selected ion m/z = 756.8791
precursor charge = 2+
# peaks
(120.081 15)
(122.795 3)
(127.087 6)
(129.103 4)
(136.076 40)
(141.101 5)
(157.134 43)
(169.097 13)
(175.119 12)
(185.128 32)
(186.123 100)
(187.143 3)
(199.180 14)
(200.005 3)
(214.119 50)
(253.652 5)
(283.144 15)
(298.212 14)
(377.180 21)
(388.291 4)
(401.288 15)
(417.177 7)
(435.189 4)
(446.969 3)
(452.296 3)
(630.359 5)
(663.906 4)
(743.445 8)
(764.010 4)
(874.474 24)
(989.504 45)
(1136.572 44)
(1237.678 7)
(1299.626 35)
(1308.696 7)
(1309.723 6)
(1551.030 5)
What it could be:
1. NVYFDMLNDLIR, 99%
PTMs: none | Molecular formula: C68H105N17O20S | Monoisotopic mass: 1511.7442 Da | Matched intensity: 66% | Backbone bonds with an ion: 8 of 11 | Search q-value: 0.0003 | Protein match: Uncharacterized protein (NEMVEDRAFT_v1g242245, A7S1R9) | Protein's organism: Nematostella vectensis | Residues whose order the peaks leave open: N1-V2, N8-D9
Labelled peaks:
imm F: 120.081
imm Y: 136.076
y_1: 175.119
a_2: 186.123
b_2: 214.119
b_3: 377.180
y_3: 401.288
y_5: 630.359
y_6: 743.445
y_7: 874.474
y_8: 989.504
y_9: 1136.572
y_10: 1299.626

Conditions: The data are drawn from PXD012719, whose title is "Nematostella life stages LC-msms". This one is from Nematostella vectensis. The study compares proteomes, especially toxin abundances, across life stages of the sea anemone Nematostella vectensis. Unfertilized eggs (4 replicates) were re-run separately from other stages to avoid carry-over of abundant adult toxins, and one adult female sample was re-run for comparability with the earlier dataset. The digesting enzyme was trypsin. Instrument: Q Exactive. Where isotope peaks gave a fragment's charge, it was converted to its singly charged m/z.